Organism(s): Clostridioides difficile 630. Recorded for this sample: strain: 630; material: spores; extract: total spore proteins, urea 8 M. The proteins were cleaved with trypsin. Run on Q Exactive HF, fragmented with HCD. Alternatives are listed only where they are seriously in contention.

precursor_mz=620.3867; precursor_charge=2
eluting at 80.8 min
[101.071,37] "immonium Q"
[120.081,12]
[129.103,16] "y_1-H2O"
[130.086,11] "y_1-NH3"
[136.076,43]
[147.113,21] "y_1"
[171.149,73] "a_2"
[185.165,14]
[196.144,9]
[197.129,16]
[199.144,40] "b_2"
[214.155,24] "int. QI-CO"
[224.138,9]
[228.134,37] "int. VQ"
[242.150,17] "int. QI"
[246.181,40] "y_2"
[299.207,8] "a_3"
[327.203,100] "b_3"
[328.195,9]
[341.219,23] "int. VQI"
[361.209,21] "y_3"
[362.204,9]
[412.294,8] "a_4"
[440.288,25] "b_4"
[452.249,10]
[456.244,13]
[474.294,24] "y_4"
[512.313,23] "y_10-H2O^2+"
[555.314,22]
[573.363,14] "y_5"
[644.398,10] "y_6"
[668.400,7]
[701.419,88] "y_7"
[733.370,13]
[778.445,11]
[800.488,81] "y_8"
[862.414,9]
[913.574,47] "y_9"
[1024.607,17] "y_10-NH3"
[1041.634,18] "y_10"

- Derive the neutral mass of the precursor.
  The value is 1238.759 Da, the product of (m/z − 1.00728) and 2.

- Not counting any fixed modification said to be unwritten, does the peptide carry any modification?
  None to report.

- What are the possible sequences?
  VVQIVGAVLDVK (confidence 99%)

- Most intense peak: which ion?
  The peak at m/z 327.203 belongs to b_3, i.e. the first 3 residues (VVQ), charge 1+.

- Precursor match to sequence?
  Theory gives m/z 620.3872; the error is then -0.8 ppm.

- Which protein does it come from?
  ATP synthase subunit beta (atpD, Q180W5), residues 7 to 18.